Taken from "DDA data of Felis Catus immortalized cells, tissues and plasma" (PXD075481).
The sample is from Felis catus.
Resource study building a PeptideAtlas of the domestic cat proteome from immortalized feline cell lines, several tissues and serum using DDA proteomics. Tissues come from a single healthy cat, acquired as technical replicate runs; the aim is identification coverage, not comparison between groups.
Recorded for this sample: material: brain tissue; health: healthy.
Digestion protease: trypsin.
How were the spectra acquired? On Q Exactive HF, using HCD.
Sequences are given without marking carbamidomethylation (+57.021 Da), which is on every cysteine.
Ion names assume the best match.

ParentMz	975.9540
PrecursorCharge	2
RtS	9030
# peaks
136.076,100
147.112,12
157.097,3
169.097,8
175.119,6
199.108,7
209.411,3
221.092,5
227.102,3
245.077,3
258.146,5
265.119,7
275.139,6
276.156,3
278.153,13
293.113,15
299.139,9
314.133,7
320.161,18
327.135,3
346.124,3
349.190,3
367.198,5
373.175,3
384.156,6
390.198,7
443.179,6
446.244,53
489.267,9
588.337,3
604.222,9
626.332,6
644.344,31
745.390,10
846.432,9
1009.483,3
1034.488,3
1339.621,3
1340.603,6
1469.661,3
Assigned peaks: immonium Y (136.076), y4 (446.244), y6 (644.344), b3 (320.161), internal YE (293.113), y2 (278.153), y1 (147.112), y7 (745.390), internal YY-CO (299.139), y8 (846.432), internal PA (169.097), internal TP (199.108), internal YT (265.119), y6-H2O (626.332), internal GYY (384.156), internal GY (221.092), internal PTPA (367.198), internal YY (327.135), internal ETD (346.124), b2 (157.097), y12 (1339.621), y3 (349.190)
Best hit: VGYYETDNYTTPTPAMK (99%)
PTMs: none; Intensity explained: 79%; Backbone bonds with an ion: 10 of 16; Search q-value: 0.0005; Protein's organism: Felis catus